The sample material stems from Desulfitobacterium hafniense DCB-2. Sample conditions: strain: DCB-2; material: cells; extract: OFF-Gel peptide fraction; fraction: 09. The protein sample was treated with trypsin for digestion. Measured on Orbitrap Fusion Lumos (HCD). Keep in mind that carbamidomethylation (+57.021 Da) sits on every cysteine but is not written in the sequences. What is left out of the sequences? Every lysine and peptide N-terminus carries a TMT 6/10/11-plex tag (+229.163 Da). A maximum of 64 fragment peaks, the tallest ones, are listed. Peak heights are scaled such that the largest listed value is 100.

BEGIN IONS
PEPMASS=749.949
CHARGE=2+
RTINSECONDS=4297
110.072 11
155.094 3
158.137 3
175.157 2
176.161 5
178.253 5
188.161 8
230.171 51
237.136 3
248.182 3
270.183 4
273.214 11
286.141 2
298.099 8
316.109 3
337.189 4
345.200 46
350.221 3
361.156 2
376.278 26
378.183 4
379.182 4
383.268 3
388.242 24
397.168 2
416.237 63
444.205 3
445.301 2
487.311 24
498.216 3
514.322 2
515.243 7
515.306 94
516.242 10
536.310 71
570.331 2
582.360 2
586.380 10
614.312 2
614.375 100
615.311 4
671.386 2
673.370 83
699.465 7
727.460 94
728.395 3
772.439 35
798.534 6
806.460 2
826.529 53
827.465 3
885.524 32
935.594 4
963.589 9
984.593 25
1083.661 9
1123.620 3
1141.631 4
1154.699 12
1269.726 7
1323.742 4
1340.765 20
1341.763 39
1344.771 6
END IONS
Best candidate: DAVVLVHCK (prob. 0.99)
Modifications: only the fixed ones
Protein: Rhodanese domain protein (Dhaf_1513, B8FP40)
Protein positions: 133-141
Organism: Desulfitobacterium hafniense
Observed mass: 1497.883 Da
Fragment matches: 110.072 is imm(H), 230.171 is whole tag, 237.136 is int(VH), 270.183 is int(AVV), 298.099 is int(HC), 345.200 is b1, 350.221 is int(LVH), 376.278 is y1, 383.268 is int(AVVL), 388.242 is a2, 397.168 is int(VHC), 416.237 is b2, 487.311 is a3, 515.306 is b3, 536.310 is y2, 586.380 is a4, 614.375 is b4, 673.370 is y3, 699.465 is a5, 727.460 is b5, 772.439 is y4, 798.534 is a6, 826.529 is b6, 885.524 is y5, 935.594 is a7, 963.589 is b7, 984.593 is y6, 1083.661 is y7, 1123.620 is b8, 1154.699 is y8